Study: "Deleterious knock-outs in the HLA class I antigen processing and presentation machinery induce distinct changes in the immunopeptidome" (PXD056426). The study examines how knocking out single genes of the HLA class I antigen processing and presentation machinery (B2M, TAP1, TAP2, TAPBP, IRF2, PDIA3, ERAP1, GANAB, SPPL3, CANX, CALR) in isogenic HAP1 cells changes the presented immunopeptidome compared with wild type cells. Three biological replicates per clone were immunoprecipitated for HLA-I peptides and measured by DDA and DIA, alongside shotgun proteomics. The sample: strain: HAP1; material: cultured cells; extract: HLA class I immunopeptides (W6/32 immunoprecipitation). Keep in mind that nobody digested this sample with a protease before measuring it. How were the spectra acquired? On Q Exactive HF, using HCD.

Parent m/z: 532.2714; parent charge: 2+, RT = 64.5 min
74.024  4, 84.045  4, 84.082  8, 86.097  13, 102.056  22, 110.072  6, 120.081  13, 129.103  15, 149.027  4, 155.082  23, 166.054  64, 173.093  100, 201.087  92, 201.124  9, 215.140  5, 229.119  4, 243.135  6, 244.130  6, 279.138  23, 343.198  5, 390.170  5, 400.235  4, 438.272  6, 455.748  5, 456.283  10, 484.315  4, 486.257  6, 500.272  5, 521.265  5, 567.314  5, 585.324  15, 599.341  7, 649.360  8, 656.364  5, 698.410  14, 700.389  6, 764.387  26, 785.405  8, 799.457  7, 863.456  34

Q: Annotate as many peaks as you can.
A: 173.093 [a2], 201.087 [b2], 166.054 [y1], 863.456 [y7], 764.387 [y6], 279.138 [y2], 102.056 [E immonium], 86.097 [L/I immonium], 456.283 [VDKL internal], 201.124 [EV-CO internal], 84.082 [K-NH3 immonium], 649.360 [y5], 785.405 [b7], 799.457 [y7-CH4SO], 243.135 [LE internal], 244.130 [DK internal], 486.257 [DKLE internal], 700.389 [y6-CH4SO], 521.265 [y4], 343.198 [VDK internal], 390.170 [y3-H2O], 500.272 [p-CH4SO++], 215.140 [y2-CH4SO], 656.364 [b6], 229.119 [EV internal], 84.045 [E-H2O immonium], 484.315 [KLEL internal]

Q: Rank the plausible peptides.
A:
1. AEVDKLELM[+15.9949] | very strong, 99%

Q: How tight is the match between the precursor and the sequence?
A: m/z calculated: 532.2706. Resulting error: +1.4 ppm.